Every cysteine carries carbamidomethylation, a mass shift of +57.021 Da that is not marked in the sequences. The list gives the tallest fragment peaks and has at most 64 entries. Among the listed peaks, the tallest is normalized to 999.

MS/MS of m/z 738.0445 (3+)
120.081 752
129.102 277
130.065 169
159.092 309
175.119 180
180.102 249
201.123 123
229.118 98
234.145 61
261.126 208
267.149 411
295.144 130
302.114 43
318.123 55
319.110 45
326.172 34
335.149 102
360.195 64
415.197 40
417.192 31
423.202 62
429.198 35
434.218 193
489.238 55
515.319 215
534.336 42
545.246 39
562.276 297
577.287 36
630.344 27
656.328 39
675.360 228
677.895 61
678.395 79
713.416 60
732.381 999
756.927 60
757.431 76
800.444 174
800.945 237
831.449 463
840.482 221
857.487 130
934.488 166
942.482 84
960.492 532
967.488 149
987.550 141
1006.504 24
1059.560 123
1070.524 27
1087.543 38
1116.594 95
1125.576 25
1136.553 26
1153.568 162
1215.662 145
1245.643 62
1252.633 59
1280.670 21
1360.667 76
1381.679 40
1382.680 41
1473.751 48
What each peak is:
* 120.081 = imm F
* 159.092 = imm W
* 175.119 = y1+
* 201.123 = LD-CO internal
* 229.118 = LD internal
* 267.149 = a2+
* 295.144 = b2+
* 302.114 = DW internal
* 318.123 = y2-NH3+
* 335.149 = y2+
* 415.197 = LDW internal
* 417.192 = y3-NH3+
* 423.202 = b3+
* 434.218 = y3+
* 545.246 = y4-NH3+
* 562.276 = y4+
* 577.287 = b9++
* 675.360 = y5+
* 732.381 = y6+
* 831.449 = y7+
* 942.482 = y8-H2O+
* 960.492 = y8+
* 967.488 = b8+
* 1059.560 = y9+
* 1125.576 = a9+
* 1153.568 = b9+
* 1245.643 = y10+
* 1252.633 = b10+
* 1360.667 = y11+
* 1381.679 = b11+
* 1382.680 = b11+ 13C
* 1473.751 = y12+
Interpretation: FFQSTKLDWVEVGLQVCR
Confidence: 0.99
Molecular formula: C101H154N26O28S; Calculated monoisotopic mass: 2211.1147 Da; Error: -1.4 ppm; Matched intensity: 64%; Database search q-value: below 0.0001; Neutral mass: 2211.112 Da

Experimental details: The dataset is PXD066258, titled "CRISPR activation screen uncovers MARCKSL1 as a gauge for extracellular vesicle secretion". In terms of species, the sample is from Homo sapiens. Peptides were generated by digestion with trypsin. Fragmentation type: HCD.